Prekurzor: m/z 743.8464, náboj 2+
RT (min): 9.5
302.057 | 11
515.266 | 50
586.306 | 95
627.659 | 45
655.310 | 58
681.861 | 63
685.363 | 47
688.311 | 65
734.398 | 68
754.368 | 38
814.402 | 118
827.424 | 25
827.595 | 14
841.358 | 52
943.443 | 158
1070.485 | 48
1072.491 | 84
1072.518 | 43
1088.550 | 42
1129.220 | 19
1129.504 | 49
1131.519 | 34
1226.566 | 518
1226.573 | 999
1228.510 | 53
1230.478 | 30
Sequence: LM(+15.99)PGEEEVAENPR
Assignment confidence: near certain, 99%
Chemical formula: C61H99N17O24S | Theoretical neutral mass: 1485.6770 Da | Intensity explained: 40% | Bonds covered: 8 of 12 | Residues the ladder does not order: L1-M2, E10-R13
Labelled peaks:
302.057 | 11 [?]
515.266 | 50 [y4]
586.306 | 95 [y5]
627.659 | 45 [?]
655.310 | 58 [?]
681.861 | 63 [?]
685.363 | 47 [y6]
688.311 | 65 [?]
734.398 | 68 [?]
754.368 | 38 [?]
814.402 | 118 [y7]
827.424 | 25 [?]
827.595 | 14 [?]
841.358 | 52 [?]
943.443 | 158 [y8]
1070.485 | 48 [?]
1072.491 | 84 [y9]
1072.518 | 43 [?]
1088.550 | 42 [?]
1129.220 | 19 [?]
1129.504 | 49 [y10]
1131.519 | 34 [?]
1226.566 | 518 [y11]
1226.573 | 999 [?]
1228.510 | 53 [?]
1230.478 | 30 [?]

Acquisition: The study asks how the small protein TsrA represses the type III secretion system 2 regulator VtrB in Vibrio parahaemolyticus. His-tagged TsrA on Ni-NTA beads was incubated with bacterial lysate, and a co-purifying band of about 17 kDa was cut from an SDS-PAGE gel and identified by LC-MS/MS. TsrA-His6 immobilised on Ni-NTA beads and incubated with V. parahaemolyticus lysate; bound proteins separated by SDS-PAGE, Coomassie stained, ~17 kDa band excised for LC-MS/MS protein identification. Experimental condition: organism: Vibrio parahaemolyticus; strain: RIMD2210633. Enzymatic digestion was performed using trypsin.